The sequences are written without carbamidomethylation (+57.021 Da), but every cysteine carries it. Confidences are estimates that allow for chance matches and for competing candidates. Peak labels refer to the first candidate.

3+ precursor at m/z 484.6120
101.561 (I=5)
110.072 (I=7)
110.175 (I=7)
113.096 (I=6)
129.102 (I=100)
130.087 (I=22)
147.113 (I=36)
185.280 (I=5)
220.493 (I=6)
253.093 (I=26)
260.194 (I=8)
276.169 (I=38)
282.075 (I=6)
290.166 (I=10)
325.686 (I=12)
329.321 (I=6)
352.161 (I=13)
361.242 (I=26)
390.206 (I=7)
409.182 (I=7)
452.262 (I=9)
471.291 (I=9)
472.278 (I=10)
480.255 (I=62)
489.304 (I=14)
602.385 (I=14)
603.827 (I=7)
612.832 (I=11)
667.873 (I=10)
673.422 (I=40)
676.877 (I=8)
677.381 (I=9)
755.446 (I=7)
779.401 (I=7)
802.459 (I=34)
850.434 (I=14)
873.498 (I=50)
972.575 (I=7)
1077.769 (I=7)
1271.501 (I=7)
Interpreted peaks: y1 at 147.113 | y2 at 260.194 | y3 at 361.242 | y4 at 489.304 | y5 at 602.385 | y6 at 673.422 | y7 at 802.459 | y8 at 873.498 | y9 at 972.575 | y11++ at 612.832 | y12++ at 676.877 | b4 at 480.255 | b5++ at 290.166 | b6++ at 325.686 | b7 at 779.401 | b7++ at 390.206 | b8 at 850.434 | y1-H2O at 129.102 | y1-NH3 at 130.087 | y4-H2O at 471.291 | y4-NH3 at 472.278 | y11-H2O++ at 603.827 | y12-H2O++ at 667.873 | a4 at 452.262 | DH internal at 253.093 | DHV internal at 352.161 | immonium H at 110.072 | y12++ 13C at 677.381
Interpretation: VKDHVAEALQTLK, probability 0.99
Precursor mass error: -0.1 ppm
Cleavages seen: 11 of 12
Organism: Bacillus subtilis

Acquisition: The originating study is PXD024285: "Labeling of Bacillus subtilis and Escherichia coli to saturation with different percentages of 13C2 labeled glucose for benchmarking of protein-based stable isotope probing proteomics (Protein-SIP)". Species in the dataset: Escherichia coli and Bacillus subtilis subsp. subtilis 6051-HGW. Benchmark for protein-based stable isotope probing: Escherichia coli and Bacillus subtilis pure cultures were grown to saturation labeling with glucose in which 0 to 10% was replaced by single-carbon labeled 13C2 glucose (eight levels, triplicate cultures). Proteomes were measured to test algorithms estimating 13C content of peptides. Cell pellets lysed in SDS/DTT buffer at 95 °C, FASP tryptic digestion; 400-800 ng peptides on C18 precolumn and 50 cm PepMap C18 column, 140 min gradient, Q Exactive Plus, MS1 resolution 70,000, data-dependent MS/MS. The protein sample was treated with trypsin for digestion. Instrument: Q Exactive Plus, HCD.